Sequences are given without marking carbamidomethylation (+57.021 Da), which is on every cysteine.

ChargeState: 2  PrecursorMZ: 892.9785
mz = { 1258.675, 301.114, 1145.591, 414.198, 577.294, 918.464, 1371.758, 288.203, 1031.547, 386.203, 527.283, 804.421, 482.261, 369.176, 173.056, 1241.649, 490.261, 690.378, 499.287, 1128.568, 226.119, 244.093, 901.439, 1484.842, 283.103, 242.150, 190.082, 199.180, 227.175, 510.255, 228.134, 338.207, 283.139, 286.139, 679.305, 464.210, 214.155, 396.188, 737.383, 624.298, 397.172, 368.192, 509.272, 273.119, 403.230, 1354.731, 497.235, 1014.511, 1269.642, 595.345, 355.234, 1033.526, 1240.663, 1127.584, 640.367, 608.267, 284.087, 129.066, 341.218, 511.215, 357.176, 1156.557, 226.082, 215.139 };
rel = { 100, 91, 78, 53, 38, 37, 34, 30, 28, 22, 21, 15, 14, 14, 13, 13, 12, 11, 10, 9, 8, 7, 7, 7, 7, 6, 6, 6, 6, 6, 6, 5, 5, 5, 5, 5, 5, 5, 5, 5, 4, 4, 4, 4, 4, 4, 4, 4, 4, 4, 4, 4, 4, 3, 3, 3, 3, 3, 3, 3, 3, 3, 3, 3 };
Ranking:
- GDQLILNLNNISSDRI, probability 99%
Theoretical neutral mass: 1783.9428 Da; Explained intensity: 86%; Bond coverage: 13 of 15; Source protein: BPI fold-containing family B member 1 (BPIFB1, Q8TDL5); Residues: 392-407; Observed mass: 1783.942 Da; Order not fixed by the main ion series: G1-D2, R15-I16
Ions assigned:
173.056  b2
199.180  int LI-CO
214.155  int QL-CO
227.175  int LI
228.134  int LN
242.150  int QL
244.093  int DQ
273.119  a3
283.103  b3-H2O
284.087  b3-NH3
288.203  y2
301.114  b3
341.218  int ILN
355.234  int QLI
357.176  int DQL
386.203  y3-NH3
396.188  b4-H2O
397.172  b4-NH3
403.230  y3
414.198  b4
490.261  y4
499.287  a5
509.272  b5-H2O
510.255  b5-NH3
527.283  b5
577.294  y5
640.367  b6
690.378  y6
737.383  b7-NH3
804.421  y7
901.439  y8-NH3
918.464  y8
1031.547  y9
1127.584  y10-H2O
1128.568  y10-NH3
1145.591  y10
1240.663  y11-H2O
1241.649  y11-NH3
1258.675  y11
1354.731  y12-NH3
1371.758  y12
1484.842  y13

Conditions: Derived from Homo sapiens. Experimental condition: material: sputum. The protease used was trypsin. Instrument used: Q Exactive HF.